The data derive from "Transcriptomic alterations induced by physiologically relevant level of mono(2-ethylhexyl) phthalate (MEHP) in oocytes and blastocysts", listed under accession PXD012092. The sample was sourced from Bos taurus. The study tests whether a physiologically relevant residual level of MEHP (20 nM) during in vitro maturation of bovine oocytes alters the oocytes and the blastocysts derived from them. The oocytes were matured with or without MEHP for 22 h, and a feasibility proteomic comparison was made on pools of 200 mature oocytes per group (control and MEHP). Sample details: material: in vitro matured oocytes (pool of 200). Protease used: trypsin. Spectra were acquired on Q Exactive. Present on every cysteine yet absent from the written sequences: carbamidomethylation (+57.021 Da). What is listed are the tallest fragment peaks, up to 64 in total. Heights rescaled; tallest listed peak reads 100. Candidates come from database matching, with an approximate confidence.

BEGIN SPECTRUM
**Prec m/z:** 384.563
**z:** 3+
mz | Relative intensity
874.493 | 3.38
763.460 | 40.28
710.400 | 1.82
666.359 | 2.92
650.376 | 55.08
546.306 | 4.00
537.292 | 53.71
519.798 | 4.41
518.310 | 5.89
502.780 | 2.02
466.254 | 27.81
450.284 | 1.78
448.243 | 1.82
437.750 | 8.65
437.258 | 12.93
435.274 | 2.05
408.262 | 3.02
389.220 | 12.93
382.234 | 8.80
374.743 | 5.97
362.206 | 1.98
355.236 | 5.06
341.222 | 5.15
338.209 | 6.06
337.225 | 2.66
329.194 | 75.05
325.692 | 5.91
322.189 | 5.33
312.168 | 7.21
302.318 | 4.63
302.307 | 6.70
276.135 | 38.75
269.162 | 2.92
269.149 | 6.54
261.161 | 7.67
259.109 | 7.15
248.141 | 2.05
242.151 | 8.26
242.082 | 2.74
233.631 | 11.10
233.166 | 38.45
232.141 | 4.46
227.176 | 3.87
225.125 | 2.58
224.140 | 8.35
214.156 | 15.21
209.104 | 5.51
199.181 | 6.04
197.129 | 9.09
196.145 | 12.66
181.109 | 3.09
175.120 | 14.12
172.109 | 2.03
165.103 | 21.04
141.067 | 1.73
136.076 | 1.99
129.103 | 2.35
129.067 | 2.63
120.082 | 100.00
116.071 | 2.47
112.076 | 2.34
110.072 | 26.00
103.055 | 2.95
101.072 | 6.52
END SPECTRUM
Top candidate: IFQLLAHPGR
Estimated confidence: confident, 99%
Monoisotopic mass: 1150.6611 Da | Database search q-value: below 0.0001 | Protein's organism: Bos taurus | Residues whose order the peaks leave open: none
Annotation:
imm Q	101.072
imm H	110.072
imm F	120.082
y3++	165.103
y1	175.120
int AH-CO	181.109
int LL-CO	199.181
int AH	209.104
int QL-CO	214.156
int LL	227.176
y2	232.141
a2	233.166
y4++	233.631
int QL	242.151
int FQ-CO	248.141
b2	261.161
y5++	269.149
int FQ	276.135
y3-NH3	312.168
int LAH	322.189
y6++	325.692
y3	329.194
int QLL	355.236
y7++	382.234
b3	389.220
int LLAH	435.274
y8-NH3++	437.750
y4-H2O	448.243
y4	466.254
y9++	519.798
y5	537.292
y6	650.376
y7	763.460
y8-NH3	874.493